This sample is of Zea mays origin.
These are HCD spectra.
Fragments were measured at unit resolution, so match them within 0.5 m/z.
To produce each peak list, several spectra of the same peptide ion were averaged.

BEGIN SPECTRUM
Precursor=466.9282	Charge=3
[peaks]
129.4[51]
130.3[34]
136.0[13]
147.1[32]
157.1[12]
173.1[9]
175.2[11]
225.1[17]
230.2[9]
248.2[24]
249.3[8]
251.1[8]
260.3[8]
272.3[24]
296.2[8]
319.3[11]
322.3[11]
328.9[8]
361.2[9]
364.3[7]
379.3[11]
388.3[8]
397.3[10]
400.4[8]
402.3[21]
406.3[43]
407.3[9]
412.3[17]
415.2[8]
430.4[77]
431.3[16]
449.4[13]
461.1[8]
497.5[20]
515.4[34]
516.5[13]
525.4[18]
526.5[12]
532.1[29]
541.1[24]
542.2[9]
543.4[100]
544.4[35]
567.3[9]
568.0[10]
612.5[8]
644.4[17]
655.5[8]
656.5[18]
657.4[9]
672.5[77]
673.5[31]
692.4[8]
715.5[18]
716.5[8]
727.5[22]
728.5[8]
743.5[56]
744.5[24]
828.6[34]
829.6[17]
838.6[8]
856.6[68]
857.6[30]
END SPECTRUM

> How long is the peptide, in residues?
It contains 13 residues.

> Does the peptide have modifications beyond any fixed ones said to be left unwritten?
No modification to report.

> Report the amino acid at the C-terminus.
Lysine [K].

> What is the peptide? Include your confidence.
1. RVSSIEALHSATK [99%]

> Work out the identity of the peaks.
147.1: y1+ +K
248.2: y2+ +T
319.3: y3+ +A
406.3: y4+ +S
656.5: y6+ +LH
328.9: y6++
727.5: y7+ +A
364.3: y7++
430.4: b4+
672.5: b6+ +IE
743.5: b7+ +A
497.5: b9++ +LH
541.1: b10++ +S
388.3: y4-H2O+
412.3: b4-H2O+
655.5: b6-NH3+
532.1: b10-H2O++
567.3: b11-H2O++
515.4: a5+
272.3: b5++ or y5++
525.4: b5-H2O+ or y5-H2O+
543.4: y5+ or b5+
856.6: b8+ or y8+
461.1: precursor-H2O+++
407.3: y4+ 13C
431.3: b4+ 13C
657.4: y6+ 13C
673.5: b6+ 13C
728.5: y7+ 13C
744.5: b7+ 13C